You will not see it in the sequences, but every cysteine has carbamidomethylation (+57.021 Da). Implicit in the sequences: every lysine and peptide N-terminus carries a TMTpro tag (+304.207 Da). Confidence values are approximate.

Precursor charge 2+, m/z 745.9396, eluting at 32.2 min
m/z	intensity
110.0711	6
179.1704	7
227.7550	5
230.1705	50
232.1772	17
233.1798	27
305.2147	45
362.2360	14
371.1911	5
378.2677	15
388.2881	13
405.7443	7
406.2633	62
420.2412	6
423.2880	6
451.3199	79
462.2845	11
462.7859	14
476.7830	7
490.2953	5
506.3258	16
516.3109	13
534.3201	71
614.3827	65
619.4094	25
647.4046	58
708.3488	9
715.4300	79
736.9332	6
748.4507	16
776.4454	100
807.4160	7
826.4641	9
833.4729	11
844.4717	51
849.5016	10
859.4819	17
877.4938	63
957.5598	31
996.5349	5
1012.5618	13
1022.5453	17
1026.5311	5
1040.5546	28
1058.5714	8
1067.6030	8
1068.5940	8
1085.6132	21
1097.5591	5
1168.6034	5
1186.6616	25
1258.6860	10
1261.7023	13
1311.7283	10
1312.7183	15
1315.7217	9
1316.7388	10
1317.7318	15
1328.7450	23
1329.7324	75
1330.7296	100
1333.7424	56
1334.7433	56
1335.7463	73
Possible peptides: {"TQLETYK": "secure, 99%"}
PTMs: only the fixed ones; Elemental formula: C55[13C]14H113N11[15N]4O20; Calculated monoisotopic mass: 1489.8637 Da; Precursor mass error: +0.6 ppm; Bond coverage: 6 of 6; Protein: Protein Hook homolog 1 (HOOK1, Q9UJC3); Residues: 369-375; Measured neutral mass: 1489.865 Da; Stretches of unproven order: none
Peak annotations:
ion	m/z
cleaved tag	305.2147
internal-QLE	371.1911
a1	378.2677
b1	406.2633
y1	451.3199
a2	506.3258
b2-H2O	516.3109
b2	534.3201
y2	614.3827
a3	619.4094
b3	647.4046
y3	715.4300
precursor-H2O^2	736.9332
a4	748.4507
b4	776.4454
y4-H2O	826.4641
y4	844.4717
a5	849.5016
b5-H2O	859.4819
b5	877.4938
y5	957.5598
a6	1012.5618
b6-H2O	1022.5453
b6	1040.5546
y6-H2O	1067.6030
y6-NH3	1068.5940
y6	1085.6132

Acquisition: Sample from Homo sapiens. Conditions of this sample: material: cells. Protease: trypsin. Fragmentation was done with HCD.